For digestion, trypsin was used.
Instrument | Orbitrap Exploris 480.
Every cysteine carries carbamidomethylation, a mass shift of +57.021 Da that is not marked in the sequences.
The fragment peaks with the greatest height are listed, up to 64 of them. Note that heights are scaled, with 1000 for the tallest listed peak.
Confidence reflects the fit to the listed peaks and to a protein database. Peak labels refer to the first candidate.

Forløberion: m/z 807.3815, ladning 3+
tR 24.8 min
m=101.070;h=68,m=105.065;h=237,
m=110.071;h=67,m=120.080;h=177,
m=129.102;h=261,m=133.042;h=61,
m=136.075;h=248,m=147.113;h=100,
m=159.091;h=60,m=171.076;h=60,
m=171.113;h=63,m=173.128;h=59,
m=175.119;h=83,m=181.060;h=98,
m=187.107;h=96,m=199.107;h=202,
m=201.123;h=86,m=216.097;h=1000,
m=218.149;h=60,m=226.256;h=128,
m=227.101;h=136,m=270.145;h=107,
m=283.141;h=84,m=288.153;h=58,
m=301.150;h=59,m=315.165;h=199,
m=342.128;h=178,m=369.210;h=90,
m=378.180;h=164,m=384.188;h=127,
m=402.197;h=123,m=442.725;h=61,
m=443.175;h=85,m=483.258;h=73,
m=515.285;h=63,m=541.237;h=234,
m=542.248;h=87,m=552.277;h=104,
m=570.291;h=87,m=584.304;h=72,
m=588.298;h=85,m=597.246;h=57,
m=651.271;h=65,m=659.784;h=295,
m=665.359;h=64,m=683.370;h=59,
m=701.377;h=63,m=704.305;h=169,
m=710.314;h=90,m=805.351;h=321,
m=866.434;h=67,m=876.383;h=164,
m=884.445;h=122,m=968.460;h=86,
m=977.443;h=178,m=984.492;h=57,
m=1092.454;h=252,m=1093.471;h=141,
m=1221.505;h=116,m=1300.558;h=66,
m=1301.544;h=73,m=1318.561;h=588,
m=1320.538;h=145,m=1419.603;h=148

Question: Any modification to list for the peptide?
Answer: Modifications to report: none.

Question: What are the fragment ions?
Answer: 101.07 (imm(Q)) | 129.10 (y1-18) | 133.04 (imm(C(cam))) | 136.08 (imm(Y)) | 147.11 (y1) | 171.11 (internal TP-28) | 187.11 (internal VS) | 199.11 (internal TP) | 201.12 (y2-17) | 216.10 (b2) | 218.15 (y2) | 227.10 (internal PE) | 270.15 (internal SLS-18) | 283.14 (internal VSN-18) | 288.15 (internal SLS) | 301.15 (internal VSN) | 315.17 (b3) | 342.13 (internal PED) | 378.18 (y3) | 384.19 (b4-18) | 402.20 (b4) | 443.18 (internal TPED) | 515.29 (b5) | 541.24 (y4) | 584.30 (b6-18) | 651.27 (y11-17^2+) | 659.78 (y11^2+) | 683.37 (b7-18) | 701.38 (b7) | 704.31 (y5) | 710.31 (y12^2+) | 805.35 (y6) | 876.38 (y7) | 884.45 (b9-18) | 977.44 (y8) | 984.49 (b10-17) | 1092.45 (y9) | 1221.51 (y10) | 1300.56 (y11-18) | 1301.54 (y11-17) | 1318.56 (y11) | 1419.60 (y12)

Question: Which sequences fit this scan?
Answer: SQVSLSVSNVTPEDTATYYCAK
Confidence: firm

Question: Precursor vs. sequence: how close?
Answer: Since the calculated m/z is 807.3811, the error works out to +0.6 ppm.

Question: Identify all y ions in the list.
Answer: y1, y2, y3, y4, y5, y6, y7, y8, y9, y10, y11 and y12.

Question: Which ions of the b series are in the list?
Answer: b2, b3, b4, b5 and b7.

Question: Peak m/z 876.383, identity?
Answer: m/z 876.383 = y7; the last 7 residues (ATYYCAK), charge 1+.